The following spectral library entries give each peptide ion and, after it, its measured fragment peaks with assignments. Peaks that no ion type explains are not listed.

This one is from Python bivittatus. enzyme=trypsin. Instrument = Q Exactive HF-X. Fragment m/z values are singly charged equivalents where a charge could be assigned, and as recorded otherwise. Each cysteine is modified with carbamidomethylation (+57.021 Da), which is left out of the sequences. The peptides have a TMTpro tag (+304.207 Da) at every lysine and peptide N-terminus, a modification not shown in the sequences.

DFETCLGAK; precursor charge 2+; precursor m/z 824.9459
305.2145 [6] cleaved tag
420.2417 [10] b1+
451.3203 [11] y1+
505.3319 [1] y2-NH3+
522.3577 [3] y2+
567.3105 [3] b2+
579.3796 [9] y3+
668.3580 [1] a3+
692.4633 [4] y4+
696.3526 [6] b3+
797.4014 [3] b4+
852.4942 [3] y5+
929.4365 [2] a5+
953.5420 [4] y6+
957.4313 [5] b5+
1042.5217 [1] a6+
1070.5164 [5] b6+
1082.5828 [1] y7+
1127.5374 [5] b7+
1198.5739 [4] b8+
1229.6530 [3] y8+
1648.8853 [100] parent+
Posterior probability: 0.99